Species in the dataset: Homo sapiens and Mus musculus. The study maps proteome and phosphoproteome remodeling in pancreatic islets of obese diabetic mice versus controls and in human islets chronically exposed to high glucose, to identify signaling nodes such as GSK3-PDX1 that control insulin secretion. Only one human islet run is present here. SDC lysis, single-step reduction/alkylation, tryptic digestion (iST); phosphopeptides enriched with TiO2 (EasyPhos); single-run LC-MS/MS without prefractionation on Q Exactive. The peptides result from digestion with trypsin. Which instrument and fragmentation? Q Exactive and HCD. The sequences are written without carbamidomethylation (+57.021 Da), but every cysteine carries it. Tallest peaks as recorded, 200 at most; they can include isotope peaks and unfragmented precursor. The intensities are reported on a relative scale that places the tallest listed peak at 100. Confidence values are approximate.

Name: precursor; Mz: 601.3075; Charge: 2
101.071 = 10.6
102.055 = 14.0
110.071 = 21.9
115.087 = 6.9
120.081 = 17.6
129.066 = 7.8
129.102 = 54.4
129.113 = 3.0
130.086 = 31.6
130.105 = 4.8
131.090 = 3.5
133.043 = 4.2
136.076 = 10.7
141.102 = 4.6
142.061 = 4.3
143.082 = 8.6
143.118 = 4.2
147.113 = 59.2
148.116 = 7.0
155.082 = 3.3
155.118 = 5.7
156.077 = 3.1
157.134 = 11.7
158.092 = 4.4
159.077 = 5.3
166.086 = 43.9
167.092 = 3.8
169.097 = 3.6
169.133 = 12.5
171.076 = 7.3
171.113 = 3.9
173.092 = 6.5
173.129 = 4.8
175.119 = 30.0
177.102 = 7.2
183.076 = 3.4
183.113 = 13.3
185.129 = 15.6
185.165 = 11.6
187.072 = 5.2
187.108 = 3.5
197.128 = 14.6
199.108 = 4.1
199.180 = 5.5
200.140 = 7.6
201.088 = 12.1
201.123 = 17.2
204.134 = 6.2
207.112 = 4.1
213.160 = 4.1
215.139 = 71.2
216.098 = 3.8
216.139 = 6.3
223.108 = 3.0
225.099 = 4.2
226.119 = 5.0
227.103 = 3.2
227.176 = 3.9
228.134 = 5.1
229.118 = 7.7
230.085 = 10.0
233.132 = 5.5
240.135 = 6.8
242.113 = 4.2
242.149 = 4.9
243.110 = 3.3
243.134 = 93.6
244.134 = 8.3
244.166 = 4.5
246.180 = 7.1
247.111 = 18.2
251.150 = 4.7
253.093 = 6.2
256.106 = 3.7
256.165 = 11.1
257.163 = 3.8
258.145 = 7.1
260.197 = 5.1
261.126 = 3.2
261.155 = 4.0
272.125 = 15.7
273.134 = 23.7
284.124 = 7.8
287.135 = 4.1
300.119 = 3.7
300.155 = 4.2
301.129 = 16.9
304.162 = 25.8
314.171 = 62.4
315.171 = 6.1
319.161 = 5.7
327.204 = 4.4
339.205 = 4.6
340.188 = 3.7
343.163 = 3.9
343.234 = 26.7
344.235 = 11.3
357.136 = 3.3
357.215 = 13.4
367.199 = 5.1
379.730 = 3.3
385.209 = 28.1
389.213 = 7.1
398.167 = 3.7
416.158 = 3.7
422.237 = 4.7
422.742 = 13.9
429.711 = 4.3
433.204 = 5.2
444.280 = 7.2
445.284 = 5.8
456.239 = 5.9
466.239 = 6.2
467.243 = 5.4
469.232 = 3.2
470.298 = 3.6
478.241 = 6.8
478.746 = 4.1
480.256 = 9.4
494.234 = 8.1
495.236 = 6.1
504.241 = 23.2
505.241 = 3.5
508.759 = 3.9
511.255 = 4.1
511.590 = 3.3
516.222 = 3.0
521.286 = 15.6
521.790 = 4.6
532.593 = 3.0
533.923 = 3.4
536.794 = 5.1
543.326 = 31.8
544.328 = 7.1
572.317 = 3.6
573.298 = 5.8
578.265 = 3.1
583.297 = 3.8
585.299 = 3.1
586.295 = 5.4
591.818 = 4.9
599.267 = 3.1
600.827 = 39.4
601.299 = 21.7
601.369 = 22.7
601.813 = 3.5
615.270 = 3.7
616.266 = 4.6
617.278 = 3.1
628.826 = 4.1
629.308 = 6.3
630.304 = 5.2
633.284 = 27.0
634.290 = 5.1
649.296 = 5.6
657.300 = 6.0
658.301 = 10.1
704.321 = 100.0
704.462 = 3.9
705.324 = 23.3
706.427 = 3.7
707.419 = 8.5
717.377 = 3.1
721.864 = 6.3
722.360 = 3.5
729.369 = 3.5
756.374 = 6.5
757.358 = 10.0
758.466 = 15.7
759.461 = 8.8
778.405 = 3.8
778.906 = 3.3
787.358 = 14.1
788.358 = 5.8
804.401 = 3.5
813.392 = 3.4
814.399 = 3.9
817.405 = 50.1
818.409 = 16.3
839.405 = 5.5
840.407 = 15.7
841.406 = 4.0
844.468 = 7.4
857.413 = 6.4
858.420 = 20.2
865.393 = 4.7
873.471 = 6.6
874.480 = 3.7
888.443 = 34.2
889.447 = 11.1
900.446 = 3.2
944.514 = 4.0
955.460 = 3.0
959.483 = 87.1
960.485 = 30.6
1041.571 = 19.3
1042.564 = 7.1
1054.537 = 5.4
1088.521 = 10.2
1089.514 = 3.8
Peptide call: LEAAIAEAEER (confidence 99%)
Modified residues: none
Formula: C50H84N14O20
Theoretical neutral mass: 1200.5986 Da
Bonds covered: 10 of 10
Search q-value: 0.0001
Protein: Keratin, type II cytoskeletal 7 (KRT7, P08729)
Position in protein: 332-342
Taxon: Homo sapiens
Stretches of unproven order: none
Identified fragments:
y6 704.32
b2 243.13
y9 959.48
a2 215.14
b3 314.17
y7 817.41
y8 888.44
y9 isotope 960.49
y1 175.12
b4 385.21
y5 633.28
y2 304.16
y6 isotope 705.32
y4 504.24
y7 isotope 818.41
internal EAA 272.13
Imm-E 102.06
a4 357.22
internal AAI 256.17
y8 isotope 889.45
y10 1088.52
b2 isotope 244.13
b3 isotope 315.17
y3 433.20
b4-18 367.20
y5 isotope 634.29
y1-17 158.09
internal AAIA 327.20
y2-17 287.14
y5-18 615.27
y4 isotope 505.24
Imm-R 129.11
Apparently also in the isolation window: GAIDHYVTPVK, charge 2, m/z 600.33; its peaks: b2 129.07, y1 147.11, b3 242.15, y2 246.18, y3 343.23, y4 444.28, b5 494.23, b6 657.30, b8 857.41